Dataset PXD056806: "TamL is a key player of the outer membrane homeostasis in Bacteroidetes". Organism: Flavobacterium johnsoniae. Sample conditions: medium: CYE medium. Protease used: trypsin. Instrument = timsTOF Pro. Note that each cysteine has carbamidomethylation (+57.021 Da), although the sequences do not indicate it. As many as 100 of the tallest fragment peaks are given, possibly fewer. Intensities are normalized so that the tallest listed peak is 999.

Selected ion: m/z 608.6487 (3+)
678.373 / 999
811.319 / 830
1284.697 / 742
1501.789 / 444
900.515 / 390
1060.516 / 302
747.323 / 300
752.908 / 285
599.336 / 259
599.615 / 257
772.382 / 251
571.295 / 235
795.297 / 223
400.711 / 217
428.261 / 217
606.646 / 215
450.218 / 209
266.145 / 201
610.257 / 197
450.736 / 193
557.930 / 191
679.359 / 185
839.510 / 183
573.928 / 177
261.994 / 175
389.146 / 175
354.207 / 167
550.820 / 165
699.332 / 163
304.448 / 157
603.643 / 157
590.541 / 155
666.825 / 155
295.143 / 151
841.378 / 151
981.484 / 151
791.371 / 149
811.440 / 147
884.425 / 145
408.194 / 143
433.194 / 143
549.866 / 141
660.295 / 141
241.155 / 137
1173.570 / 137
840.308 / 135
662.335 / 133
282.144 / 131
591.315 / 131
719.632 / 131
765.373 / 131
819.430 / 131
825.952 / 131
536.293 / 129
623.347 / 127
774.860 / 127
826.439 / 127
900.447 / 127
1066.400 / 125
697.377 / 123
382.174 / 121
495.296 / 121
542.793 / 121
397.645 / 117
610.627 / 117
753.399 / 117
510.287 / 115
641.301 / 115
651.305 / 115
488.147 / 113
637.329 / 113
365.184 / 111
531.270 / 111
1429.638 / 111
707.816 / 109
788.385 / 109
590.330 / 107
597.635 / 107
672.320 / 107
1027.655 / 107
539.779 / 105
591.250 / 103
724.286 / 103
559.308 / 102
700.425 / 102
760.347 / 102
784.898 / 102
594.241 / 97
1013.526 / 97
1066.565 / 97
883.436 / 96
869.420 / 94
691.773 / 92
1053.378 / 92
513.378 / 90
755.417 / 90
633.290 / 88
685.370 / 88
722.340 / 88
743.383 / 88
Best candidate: KVSLIPDFISNCGM[Oxidation]AR
P(correct): 0.85
Also possible: another sequence or form, probability 0.15
Molecular formula: C78H130N22O24S2
Mass error: +9.5 ppm
Cleavages seen: 4 of 15
Measured neutral mass: 1822.924 Da
Order taken from the database: K1-F8, N11-C12, G13-R16
Annotated peaks: 397.65 is y7-NH3++, 450.22 is y4, 550.82 is b10++, 724.29 is y6, 747.32 is y7-CH4SO, 811.32 is y7, 900.52 is b8